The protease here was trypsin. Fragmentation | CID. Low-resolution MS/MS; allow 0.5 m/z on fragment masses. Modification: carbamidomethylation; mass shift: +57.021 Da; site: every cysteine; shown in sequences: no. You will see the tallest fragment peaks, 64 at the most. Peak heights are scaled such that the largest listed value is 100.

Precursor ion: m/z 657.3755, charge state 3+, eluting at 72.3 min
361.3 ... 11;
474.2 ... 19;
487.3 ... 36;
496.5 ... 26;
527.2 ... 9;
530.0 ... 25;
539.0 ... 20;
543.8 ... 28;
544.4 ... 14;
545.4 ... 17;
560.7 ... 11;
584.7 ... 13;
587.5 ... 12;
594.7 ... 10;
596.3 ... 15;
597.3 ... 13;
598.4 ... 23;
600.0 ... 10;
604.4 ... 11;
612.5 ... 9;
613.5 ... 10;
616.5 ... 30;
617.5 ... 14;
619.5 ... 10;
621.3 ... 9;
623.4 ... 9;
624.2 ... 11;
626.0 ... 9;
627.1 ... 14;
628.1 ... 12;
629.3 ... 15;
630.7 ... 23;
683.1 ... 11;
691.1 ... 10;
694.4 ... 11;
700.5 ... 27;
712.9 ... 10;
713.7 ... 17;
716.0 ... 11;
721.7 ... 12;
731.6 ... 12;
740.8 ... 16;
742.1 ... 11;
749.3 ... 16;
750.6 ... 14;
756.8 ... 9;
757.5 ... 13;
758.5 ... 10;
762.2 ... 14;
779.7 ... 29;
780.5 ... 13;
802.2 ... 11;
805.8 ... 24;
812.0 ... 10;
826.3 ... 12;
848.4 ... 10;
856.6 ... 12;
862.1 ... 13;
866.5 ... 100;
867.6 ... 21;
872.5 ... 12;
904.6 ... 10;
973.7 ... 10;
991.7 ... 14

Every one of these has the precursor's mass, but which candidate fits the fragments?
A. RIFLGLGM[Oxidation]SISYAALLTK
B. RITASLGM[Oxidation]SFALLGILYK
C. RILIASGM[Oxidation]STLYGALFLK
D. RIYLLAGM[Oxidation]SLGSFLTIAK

A, peptide RIFLGLGM[Oxidation]SISYAALLTK.

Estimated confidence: near certain, 99%
Peak identities:
361.3 → y3
487.3 → b9-H2O^2
496.5 → b9^2
545.4 → y5
587.5 → b5 or b11-H2O^2
598.4 → y6-H2O or y11-H2O^2
616.5 → y6
617.5 → y6 isotope
700.5 → b6
713.7 → b13^2
757.5 → b7
779.7 → y7
780.5 → y7 isotope
805.8 → b15^2
862.1 → b16^2
866.5 → y8
867.6 → y8 isotope
904.6 → b8
991.7 → b9